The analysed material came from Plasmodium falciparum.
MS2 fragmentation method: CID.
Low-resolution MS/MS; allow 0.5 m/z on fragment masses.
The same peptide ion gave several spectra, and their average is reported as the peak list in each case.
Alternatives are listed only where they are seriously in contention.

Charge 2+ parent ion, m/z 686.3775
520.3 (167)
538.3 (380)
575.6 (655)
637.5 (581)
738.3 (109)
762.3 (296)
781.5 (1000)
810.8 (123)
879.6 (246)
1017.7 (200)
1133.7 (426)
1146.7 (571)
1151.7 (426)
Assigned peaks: [(1017.7, "y10"), (1146.7, "y11 +E"), (538.3, "b5-NH3"), (879.6, "b8-H2O"), (1151.7, "b11-NH3")]
Best hit: QPELSKDVATVGK
Confidence: tentative, 60%
Could also be: something else, tentative, 40%